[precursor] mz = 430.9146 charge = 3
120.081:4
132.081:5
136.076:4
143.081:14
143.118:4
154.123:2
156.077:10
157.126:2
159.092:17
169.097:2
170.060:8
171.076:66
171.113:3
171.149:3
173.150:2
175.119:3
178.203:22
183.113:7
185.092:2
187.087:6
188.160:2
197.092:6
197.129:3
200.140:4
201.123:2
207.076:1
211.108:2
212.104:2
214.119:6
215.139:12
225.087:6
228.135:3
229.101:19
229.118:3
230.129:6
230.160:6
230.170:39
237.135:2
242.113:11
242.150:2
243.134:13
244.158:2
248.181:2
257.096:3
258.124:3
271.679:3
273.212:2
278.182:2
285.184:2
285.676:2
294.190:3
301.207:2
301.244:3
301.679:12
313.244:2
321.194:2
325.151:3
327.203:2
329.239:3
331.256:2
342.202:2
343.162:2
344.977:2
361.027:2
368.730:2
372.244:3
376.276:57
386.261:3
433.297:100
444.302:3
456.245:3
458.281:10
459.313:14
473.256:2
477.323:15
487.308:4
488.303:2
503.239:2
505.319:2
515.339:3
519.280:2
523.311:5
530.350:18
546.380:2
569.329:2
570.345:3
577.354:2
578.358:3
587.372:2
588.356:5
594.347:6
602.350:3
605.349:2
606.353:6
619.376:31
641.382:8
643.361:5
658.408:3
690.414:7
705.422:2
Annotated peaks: 215.14 [a2], 230.17 [whole tag], 243.13 [b2], 342.20 [b3], 376.28 [y1], 456.25 [b4], 459.31 [y2-CH4SO], 523.31 [y2], 530.35 [y3-CH4SO], 569.33 [b5], 594.35 [y3], 658.41 [y4-CH4SO]
Best match: LEVNLQAM(+15.99)K(+229.16)
Probability: 85%
Theoretical neutral mass: 1289.7216 Da | Matched intensity: 24% | Source protein: Myosin-9 (Myh9, Q8VDD5) | Protein positions: 1558-1566 | Taxon: Mus musculus | Observed mass: 1289.722 Da | Order not shown by the fragments: L1-E2

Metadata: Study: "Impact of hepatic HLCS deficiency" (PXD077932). Source species: Mus musculus. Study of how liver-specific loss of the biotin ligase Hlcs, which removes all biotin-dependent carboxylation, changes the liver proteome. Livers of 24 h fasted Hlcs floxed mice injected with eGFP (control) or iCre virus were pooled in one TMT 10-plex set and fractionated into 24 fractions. Recorded for this sample: run type: fraction series; material: liver; genotype: Hlcs floxed; time: 24 h fasted; tmt mix: eGFP-injected control and iCre-injected Hlcs liver knockout; fraction: 16. The proteins had been digested by trypsin. For these measurements the instrument was Orbitrap Fusion Lumos and fragmentation was done by HCD.